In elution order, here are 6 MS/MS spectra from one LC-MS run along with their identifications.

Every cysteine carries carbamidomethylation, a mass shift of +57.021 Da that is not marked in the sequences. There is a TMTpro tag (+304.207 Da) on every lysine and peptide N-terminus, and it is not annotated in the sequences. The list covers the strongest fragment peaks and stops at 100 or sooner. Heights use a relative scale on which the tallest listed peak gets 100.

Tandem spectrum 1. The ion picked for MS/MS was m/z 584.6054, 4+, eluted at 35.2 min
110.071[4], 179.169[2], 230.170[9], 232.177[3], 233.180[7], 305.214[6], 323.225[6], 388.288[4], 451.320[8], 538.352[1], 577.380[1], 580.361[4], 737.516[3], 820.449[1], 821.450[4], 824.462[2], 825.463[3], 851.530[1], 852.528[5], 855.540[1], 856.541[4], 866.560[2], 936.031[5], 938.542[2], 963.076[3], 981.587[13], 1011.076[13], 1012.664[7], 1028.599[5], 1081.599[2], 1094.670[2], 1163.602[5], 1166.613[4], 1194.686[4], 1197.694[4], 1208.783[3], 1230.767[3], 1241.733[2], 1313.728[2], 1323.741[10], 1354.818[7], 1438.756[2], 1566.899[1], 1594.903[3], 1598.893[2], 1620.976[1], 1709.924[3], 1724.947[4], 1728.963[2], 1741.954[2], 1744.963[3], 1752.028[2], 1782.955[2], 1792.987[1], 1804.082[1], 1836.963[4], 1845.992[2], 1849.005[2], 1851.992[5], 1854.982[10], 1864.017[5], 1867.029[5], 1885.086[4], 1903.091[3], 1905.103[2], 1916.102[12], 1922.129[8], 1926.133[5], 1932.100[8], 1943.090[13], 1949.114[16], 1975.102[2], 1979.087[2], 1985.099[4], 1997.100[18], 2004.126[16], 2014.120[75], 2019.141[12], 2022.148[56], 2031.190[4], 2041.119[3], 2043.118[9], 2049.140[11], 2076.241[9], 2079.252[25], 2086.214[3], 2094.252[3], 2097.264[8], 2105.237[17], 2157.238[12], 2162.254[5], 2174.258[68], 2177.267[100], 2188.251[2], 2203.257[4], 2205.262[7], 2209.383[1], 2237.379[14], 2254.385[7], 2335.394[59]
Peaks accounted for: y1+ at 451.32 | y2+ at 580.36 | y3+ at 1012.66 | y5+ at 1241.73 | y6+ at 1354.82 | y8+ at 1598.89 | b1+ at 737.52 | b2+ at 866.56 | b3+ at 981.59 | b4+ at 1094.67 | b6+ at 1323.74 | b8+ at 1885.09 | p+ at 2335.39 | cleaved tag at 305.21
First choice: KEDLNDKEK - highly likely, 90%

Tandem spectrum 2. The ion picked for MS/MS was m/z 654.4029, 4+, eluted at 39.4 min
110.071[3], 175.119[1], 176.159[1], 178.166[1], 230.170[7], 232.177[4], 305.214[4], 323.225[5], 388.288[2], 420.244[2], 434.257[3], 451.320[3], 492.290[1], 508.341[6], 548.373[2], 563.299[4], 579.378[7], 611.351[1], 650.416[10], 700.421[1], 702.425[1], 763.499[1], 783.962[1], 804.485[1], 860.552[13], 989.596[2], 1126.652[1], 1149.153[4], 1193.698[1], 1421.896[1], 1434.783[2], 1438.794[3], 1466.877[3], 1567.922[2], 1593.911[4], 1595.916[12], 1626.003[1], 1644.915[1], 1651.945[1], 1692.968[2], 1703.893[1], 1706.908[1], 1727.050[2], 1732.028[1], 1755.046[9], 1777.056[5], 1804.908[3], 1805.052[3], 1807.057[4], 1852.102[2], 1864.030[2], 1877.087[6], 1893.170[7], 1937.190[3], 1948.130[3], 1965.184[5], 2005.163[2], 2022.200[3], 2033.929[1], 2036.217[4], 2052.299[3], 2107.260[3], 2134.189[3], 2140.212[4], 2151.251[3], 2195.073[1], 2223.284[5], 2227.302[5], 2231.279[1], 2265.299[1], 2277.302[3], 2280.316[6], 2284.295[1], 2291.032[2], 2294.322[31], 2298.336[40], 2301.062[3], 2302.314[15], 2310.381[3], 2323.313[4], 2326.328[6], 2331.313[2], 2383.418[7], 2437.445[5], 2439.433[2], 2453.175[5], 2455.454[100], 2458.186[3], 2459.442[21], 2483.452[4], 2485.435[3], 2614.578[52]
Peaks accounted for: y1+ at 451.32 | y2+ at 508.34 | y3+ at 579.38 | y4+ at 650.42 | y5+ at 763.50 | y6+ at 860.55 | y7+ at 989.60 | y8+ at 1421.90 | y11+ at 2052.30 | b1+ at 434.26 | b2+ at 563.30 | b5+ at 1193.70 | b6+ at 1626.00 | b7+ at 1755.05 | b8+ at 1852.10 | b9+ at 1965.18 | b10+ at 2036.22 | b11+ at 2107.26 | a7+ at 1727.05 | a9+ at 1937.19 | p+ at 2614.58 | cleaved tag at 305.21
First choice: EEPTKKEPIAAGK - almost certain, 99%

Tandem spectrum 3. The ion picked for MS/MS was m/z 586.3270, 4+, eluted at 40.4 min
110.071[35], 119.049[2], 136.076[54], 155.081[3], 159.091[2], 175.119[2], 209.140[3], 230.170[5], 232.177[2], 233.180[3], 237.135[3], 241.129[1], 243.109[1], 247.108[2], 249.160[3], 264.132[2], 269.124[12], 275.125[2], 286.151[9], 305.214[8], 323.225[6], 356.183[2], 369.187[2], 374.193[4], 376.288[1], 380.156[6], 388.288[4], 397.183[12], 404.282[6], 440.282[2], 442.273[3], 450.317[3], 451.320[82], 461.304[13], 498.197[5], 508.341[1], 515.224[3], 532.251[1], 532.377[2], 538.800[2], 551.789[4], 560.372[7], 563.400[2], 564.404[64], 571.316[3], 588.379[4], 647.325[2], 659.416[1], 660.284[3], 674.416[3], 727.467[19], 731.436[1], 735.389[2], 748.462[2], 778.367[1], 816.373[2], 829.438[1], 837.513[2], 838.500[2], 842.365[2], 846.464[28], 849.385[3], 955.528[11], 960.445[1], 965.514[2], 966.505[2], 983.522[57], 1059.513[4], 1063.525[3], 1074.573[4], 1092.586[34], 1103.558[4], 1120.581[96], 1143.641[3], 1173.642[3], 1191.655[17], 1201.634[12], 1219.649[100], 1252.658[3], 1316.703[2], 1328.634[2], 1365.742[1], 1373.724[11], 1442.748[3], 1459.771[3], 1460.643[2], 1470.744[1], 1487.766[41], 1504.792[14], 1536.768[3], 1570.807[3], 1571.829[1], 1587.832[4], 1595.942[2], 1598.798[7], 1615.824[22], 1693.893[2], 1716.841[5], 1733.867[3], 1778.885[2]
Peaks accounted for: y1+ at 451.32 | y2+ at 564.40 | y3+ at 727.47 | b1+ at 404.28 | b2+ at 461.30 | b3+ at 560.37 | b4+ at 674.42 | b5+ at 731.44 | b6+ at 846.46 | b7+ at 983.52 | b8+ at 1120.58 | b9+ at 1219.65 | b10+ at 1316.70 | b11+ at 1373.72 | b12+ at 1487.77 | b13+ at 1615.82 | b14+ at 1778.89 | y4-H2O+ at 837.51 | y4-NH3+ at 838.50 | b6-NH3+ at 829.44 | b7-H2O+ at 965.51 | b8-NH3+ at 1103.56 | b8-H2O++ at 551.79 | b9-H2O+ at 1201.63 | b12-NH3+ at 1470.74 | b13-NH3+ at 1598.80 | a1+ at 376.29 | a3+ at 532.38 | a7+ at 955.53 | a8+ at 1092.59 | a9+ at 1191.66 | a12+ at 1459.77 | a13+ at 1587.83 | int PG at 155.08 | int HV-CO at 209.14 | int HV at 237.14 | int NQ at 243.11 | int PGN at 269.12 | int HH at 275.13 | int HHV at 374.19 | int PGNQ at 397.18 | immonium H at 110.07 | immonium Y at 136.08 | cleaved tag at 305.21
First choice: VGVNGDHHVPGNQYLK - almost certain, 99%

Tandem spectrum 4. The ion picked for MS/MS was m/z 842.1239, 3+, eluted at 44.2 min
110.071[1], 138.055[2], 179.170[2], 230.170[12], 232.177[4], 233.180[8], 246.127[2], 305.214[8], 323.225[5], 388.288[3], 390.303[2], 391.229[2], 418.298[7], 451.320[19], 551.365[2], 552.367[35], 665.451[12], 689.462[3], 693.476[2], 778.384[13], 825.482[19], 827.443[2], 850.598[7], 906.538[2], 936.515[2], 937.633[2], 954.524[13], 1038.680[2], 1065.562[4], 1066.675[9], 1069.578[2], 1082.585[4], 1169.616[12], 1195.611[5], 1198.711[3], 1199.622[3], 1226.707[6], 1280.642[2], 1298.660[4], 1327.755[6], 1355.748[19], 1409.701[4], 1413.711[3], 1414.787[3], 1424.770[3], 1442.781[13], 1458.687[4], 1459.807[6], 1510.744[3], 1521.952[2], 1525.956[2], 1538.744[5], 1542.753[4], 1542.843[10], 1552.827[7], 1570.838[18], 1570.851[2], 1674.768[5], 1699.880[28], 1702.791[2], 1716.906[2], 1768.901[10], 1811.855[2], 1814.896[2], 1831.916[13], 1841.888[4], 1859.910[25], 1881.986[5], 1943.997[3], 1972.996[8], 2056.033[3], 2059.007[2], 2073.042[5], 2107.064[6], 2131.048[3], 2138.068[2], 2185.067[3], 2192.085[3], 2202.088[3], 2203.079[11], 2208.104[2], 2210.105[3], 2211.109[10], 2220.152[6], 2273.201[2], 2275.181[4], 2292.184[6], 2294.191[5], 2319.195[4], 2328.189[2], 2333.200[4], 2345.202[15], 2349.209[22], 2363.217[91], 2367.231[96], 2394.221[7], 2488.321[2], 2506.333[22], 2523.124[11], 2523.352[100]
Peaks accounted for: y1+ at 451.32 | y2+ at 552.37 | y3+ at 665.45 | y4+ at 825.48 | y5+ at 954.52 | y6+ at 1082.59 | y7+ at 1169.62 | y8+ at 1298.66 | y9+ at 1458.69 | y11+ at 1674.77 | y12+ at 2107.06 | b1+ at 418.30 | b2+ at 850.60 | b3+ at 937.63 | b4+ at 1066.68 | b5+ at 1226.71 | b6+ at 1355.75 | b7+ at 1442.78 | b8+ at 1570.84 | b9+ at 1699.88 | b10+ at 1859.91 | b11+ at 1973.00 | y5-H2O+ at 936.52 | y6-NH3+ at 1065.56 | y8-H2O+ at 1280.64 | b7-H2O+ at 1424.77 | b8-H2O+ at 1552.83 | b10-H2O+ at 1841.89 | b12-H2O+ at 2056.03 | a1+ at 390.30 | a4+ at 1038.68 | a5+ at 1198.71 | a6+ at 1327.76 | a7+ at 1414.79 | a8+ at 1542.84 | a10+ at 1831.92 | cleaved tag at 305.21
First choice: LKSECESQECITK - almost certain, 99%

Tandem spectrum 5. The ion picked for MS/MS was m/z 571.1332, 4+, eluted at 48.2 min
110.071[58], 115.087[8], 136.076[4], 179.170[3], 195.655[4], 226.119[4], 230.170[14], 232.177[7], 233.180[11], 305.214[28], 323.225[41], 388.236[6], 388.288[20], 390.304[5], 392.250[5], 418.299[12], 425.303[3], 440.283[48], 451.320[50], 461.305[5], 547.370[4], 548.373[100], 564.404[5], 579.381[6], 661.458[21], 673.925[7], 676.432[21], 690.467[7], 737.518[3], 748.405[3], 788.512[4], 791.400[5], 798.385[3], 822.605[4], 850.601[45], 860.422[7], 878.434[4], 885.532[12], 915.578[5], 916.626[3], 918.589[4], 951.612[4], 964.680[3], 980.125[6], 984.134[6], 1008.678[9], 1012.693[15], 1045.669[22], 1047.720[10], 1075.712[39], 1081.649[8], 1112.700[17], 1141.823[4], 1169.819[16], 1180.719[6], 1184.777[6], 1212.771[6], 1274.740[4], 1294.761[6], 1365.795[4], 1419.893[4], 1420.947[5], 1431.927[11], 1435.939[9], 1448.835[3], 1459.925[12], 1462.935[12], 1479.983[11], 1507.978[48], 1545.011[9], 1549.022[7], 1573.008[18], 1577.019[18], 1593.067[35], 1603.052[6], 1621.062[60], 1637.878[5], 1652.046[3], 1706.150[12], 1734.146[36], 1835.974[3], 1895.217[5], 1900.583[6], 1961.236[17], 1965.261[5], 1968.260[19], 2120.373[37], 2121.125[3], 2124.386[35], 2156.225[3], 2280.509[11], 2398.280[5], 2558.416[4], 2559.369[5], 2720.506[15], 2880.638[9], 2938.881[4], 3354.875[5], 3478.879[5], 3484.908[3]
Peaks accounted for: y1+ at 451.32 | y2+ at 548.37 | y3+ at 661.46 | y6+ at 918.59 | y8+ at 1112.70 | y9+ at 1545.01 | b1+ at 737.52 | b2+ at 1169.82 | b5+ at 1420.95 | b6+ at 1507.98 | b7+ at 1621.06 | b8+ at 1734.15 | b7-H2O+ at 1603.05 | a2+ at 1141.82 | a6+ at 1479.98 | a7+ at 1593.07 | a8+ at 1706.15 | cleaved tag at 305.21
First choice: KKPPGSLLPK - almost certain, 99%

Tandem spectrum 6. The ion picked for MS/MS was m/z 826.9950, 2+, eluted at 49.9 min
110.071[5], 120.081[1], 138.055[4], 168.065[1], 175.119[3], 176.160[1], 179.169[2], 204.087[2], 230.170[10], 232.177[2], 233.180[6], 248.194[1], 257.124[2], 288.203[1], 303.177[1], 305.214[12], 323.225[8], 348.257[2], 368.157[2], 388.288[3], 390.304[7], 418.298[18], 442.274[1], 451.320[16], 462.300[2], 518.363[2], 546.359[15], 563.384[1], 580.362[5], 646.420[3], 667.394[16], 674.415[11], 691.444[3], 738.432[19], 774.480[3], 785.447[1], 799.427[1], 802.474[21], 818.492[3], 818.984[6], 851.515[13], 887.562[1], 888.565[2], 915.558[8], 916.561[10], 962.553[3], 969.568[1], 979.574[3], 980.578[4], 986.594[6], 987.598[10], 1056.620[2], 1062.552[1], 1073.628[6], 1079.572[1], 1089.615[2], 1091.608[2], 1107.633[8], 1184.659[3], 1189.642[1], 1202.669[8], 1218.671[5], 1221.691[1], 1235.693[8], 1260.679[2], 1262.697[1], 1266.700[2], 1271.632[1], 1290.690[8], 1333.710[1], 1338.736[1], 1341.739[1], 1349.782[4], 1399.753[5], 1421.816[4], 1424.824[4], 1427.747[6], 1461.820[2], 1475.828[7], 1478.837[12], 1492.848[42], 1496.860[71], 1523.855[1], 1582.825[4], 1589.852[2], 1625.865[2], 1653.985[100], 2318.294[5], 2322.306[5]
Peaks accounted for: y1+ at 451.32 | y2+ at 580.36 | y3+ at 667.39 | y4+ at 738.43 | y5+ at 851.52 | y6+ at 979.57 | y7+ at 1107.63 | y8+ at 1235.69 | b1+ at 418.30 | b2+ at 546.36 | b3+ at 674.42 | b4+ at 802.47 | b5+ at 915.56 | b6+ at 986.59 | b7+ at 1073.63 | b8+ at 1202.67 | y6-NH3+ at 962.55 | y7-H2O+ at 1089.62 | y8-NH3+ at 1218.67 | b4-NH3+ at 785.45 | b6-NH3+ at 969.57 | b8-H2O+ at 1184.66 | a1+ at 390.30 | a2+ at 518.36 | a3+ at 646.42 | a4+ at 774.48 | a5+ at 887.56 | cleaved tag at 305.21 | a5+ M+1 at 888.57
First choice: LQQQLASEK - almost certain, 99%

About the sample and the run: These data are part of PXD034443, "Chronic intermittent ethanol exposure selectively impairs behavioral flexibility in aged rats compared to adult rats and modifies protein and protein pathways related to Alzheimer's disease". Source species: Rattus norvegicus. Sample conditions: material: hippocampus; time: aged (70 weeks old at start); tmt mix: ethanol gavage and water gavage rats; fraction: 17. Proteins were proteolysed with trypsin. Tandem mass spectra were obtained on Q Exactive HF.